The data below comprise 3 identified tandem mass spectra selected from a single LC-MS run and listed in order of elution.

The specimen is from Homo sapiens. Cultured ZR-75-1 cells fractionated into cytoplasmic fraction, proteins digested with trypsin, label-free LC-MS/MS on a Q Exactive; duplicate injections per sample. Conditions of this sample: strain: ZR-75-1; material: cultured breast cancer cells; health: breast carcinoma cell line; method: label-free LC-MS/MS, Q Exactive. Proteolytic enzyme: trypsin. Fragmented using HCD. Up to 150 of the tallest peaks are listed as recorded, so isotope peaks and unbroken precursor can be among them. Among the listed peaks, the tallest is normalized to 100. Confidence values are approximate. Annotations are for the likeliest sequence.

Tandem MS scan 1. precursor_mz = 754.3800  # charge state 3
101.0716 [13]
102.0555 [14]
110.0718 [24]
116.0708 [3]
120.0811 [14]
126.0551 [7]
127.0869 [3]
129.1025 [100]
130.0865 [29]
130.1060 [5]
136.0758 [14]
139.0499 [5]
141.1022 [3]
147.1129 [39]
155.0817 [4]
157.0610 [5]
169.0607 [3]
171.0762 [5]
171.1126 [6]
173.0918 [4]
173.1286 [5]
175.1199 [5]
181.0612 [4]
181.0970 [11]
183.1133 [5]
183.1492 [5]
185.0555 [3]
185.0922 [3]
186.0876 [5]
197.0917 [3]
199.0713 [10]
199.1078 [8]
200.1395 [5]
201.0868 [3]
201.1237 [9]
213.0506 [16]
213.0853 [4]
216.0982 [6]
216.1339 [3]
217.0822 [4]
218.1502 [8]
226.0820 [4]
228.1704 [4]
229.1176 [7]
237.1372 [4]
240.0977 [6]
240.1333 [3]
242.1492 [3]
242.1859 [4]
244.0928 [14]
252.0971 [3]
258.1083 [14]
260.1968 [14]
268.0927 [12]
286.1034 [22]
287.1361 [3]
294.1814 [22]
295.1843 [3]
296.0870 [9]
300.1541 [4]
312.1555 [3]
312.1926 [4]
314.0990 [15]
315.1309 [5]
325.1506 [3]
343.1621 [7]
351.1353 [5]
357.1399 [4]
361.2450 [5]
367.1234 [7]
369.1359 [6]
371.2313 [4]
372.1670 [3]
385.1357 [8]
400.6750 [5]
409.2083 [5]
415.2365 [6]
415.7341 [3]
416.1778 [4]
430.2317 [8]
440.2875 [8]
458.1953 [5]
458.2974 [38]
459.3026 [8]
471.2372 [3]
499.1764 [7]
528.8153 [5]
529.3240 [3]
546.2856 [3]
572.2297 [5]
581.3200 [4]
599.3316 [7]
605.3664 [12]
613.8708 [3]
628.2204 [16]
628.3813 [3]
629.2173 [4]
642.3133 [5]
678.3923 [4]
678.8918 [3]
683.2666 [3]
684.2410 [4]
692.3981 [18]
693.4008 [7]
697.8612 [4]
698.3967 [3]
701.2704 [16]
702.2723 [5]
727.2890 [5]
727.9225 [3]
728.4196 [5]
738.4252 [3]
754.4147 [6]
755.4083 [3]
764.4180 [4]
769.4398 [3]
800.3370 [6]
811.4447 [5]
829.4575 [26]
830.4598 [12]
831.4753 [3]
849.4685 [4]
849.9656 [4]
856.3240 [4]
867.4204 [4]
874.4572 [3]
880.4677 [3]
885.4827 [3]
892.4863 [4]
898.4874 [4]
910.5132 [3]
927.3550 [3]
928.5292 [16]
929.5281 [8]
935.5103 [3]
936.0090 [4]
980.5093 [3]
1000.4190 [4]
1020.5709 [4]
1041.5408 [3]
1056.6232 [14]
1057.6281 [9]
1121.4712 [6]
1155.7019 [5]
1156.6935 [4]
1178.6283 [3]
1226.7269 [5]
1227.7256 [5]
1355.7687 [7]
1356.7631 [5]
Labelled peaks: 147.1129: y1 | 260.1968: y2 | 361.2450: y3 | 458.2974: y4 | 605.3664: y5 | 692.3981: y6 | 829.4575: y7 | 415.2365: y7 2+ | 928.5292: y8 | 1056.6232: y9 | 528.8153: y9 2+ | 1226.7269: y11 | 613.8708: y11 2+ | 1355.7687: y12 | 678.3923: y12 2+ | 727.9225: y13 2+ | 849.4685: y15 2+ | 935.5103: y17 2+ | 129.1025: y1-H2O | 130.0865: y1-NH3 | 242.1859: y2-H2O | 440.2875: y4-H2O | 294.1814: y5-H2O 2+ | 811.4447: y7-H2O | 910.5132: y8-H2O | 287.1361: int TAN | 300.1541: int VEA | 312.1926: int PTL | 315.1309: int ANE | 325.1506: int NEV-H2O | 343.1621: int NEV | 372.1670: int HSF | 416.1778: int TANE | 471.2372: int VHSF | 102.0555: Imm-E | 110.0718: Imm-H | 120.0811: Imm-F | 130.1060: y1-H2O iso1 | 415.7341: y7 2+ iso1 | 459.3026: y4 iso1 | 678.8918: y12 2+ iso1 | 693.4008: y6 iso1 | 830.4598: y7 iso1 | 849.9656: y15 2+ iso1 | 929.5281: y8 iso1 | 936.0090: y17 2+ iso1 | 1057.6281: y9 iso1 | 1227.7256: y11 iso1 | 1356.7631: y12 iso1
Hits:
1) [Acetyl]-M[Oxidation]DSTANEVEAVKVHSFPTLK, very high, 99%
Bonds covered: 14 of 19

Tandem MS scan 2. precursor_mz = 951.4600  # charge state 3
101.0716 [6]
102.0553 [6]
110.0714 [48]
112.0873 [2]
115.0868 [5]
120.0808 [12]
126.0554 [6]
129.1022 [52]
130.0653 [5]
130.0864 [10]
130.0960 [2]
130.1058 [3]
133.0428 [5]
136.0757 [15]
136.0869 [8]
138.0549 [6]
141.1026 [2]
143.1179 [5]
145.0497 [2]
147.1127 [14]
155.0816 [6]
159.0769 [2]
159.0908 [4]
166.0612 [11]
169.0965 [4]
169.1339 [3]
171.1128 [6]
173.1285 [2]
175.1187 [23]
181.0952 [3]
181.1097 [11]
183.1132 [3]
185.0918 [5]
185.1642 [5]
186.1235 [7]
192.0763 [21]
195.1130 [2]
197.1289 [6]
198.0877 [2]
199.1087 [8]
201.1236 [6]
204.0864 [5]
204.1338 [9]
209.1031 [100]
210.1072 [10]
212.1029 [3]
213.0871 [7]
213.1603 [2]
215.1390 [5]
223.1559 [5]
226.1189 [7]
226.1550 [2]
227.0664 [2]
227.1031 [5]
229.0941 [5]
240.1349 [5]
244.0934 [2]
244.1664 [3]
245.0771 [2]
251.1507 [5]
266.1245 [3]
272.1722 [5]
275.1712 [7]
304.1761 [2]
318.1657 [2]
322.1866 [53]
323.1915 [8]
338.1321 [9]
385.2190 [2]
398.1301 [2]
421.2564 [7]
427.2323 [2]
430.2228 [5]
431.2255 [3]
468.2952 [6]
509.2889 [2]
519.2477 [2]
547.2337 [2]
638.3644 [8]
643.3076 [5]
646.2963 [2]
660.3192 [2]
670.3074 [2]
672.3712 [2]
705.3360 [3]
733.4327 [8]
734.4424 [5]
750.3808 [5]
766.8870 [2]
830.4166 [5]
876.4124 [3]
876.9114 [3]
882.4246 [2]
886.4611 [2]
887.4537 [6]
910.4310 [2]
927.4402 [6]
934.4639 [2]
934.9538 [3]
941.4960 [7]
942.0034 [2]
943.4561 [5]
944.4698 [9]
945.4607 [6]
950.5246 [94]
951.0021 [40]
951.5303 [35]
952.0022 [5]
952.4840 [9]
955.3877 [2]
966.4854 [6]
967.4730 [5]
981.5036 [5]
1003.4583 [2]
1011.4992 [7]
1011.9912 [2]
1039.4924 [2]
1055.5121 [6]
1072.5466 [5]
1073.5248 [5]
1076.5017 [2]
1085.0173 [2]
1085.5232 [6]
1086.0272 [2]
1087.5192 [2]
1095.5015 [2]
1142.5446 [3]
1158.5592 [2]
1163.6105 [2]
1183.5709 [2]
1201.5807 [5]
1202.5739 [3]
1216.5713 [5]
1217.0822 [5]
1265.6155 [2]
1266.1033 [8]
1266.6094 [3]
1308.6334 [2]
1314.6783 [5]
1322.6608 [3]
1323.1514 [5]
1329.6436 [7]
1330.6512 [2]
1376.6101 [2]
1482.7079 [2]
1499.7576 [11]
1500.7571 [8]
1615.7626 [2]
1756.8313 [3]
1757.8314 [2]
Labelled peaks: 147.1127: y1 | 204.1338: y2 | 275.1712: y3 | 660.3192: y6 | 1072.5466: y9 | 1201.5807: y10 | 1329.6436: y11 | 1499.7576: y13 | 750.3808: y13 2+ | 1756.8313: y16 | 943.4561: y17 2+ | 1085.5232: y19 2+ | 1216.5713: y21 2+ | 1266.1033: y22 2+ | 1322.6608: y23 2+ | 209.1031: b2 | 322.1866: b3 | 421.2564: b4 | 830.4166: b7 | 967.4730: b8 | 129.1022: y1-H2O | 130.0864: y1-NH3 | 186.1235: y2-H2O | 385.2190: y4-H2O | 643.3076: y6-NH3 | 1055.5121: y9-NH3 | 1183.5709: y10-H2O | 1482.7079: y13-NH3 | 934.4639: y17-H2O 2+ | 934.9538: y17-NH3 2+ | 1003.4583: y18-NH3 2+ | 1076.5017: y19-H2O 2+ | 304.1761: b3-H2O | 181.1097: a2 | 945.4607: prec-H2O 3+ | 143.1179: int GI-CO | 171.1128: int GI | 185.1642: int IV-CO | 213.1603: int IV | 223.1559: int HI-CO | 244.0934: int ADG | 251.1507: int HI | 547.2337: int FDFH | 101.0716: Imm-Q | 102.0553: Imm-E | 110.0714: Imm-H | 112.0873: Imm-R-NH3 | 120.0808: Imm-F | 210.1072: b2 iso1 | 323.1915: b3 iso1 | 1086.0272: y19 2+ iso1 | 1202.5739: y10 iso1 | 1217.0822: y21 2+ iso1 | 1266.6094: y22 2+ iso1 | 1323.1514: y23 2+ iso1 | 1330.6512: y11 iso1 | 1500.7571: y13 iso1 | 1757.8314: y16 iso1
Hits:
1) AHIVFDFHQ[Deamidated]AADGIQEQQRQEQAGK, high, 95%
Bonds covered: 15 of 24

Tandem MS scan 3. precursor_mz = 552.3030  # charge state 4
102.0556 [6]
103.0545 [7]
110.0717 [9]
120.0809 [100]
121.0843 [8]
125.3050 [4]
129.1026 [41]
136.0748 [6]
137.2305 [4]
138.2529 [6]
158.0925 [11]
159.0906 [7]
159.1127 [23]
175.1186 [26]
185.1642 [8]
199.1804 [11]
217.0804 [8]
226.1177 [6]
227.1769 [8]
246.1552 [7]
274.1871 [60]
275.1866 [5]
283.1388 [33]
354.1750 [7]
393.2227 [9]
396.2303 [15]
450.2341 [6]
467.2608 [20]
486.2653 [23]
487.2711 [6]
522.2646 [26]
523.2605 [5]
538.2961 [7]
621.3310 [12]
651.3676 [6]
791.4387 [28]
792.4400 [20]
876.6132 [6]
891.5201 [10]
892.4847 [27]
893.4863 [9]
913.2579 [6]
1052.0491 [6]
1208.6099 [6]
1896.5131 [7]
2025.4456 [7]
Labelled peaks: 175.1186: y1 | 246.1552: y2 | 393.2227: y3 | 522.2646: y4 | 621.3310: y5 | 791.4387: y7 | 892.4847: y8 | 226.1177: b3 | 354.1750: b4 | 467.2608: b5 | 538.2961: b6 | 158.0925: y1-NH3 | 450.2341: b5-NH3 | 283.1388: int PGQ | 102.0556: Imm-E | 120.0809: Imm-F | 121.0843: Imm-F iso1 | 792.4400: y7 iso1 | 893.4863: y8 iso1
Hits:
1) APGQLALFSVSDKTGLVEFAR, very high, 99%
Bonds covered: 11 of 20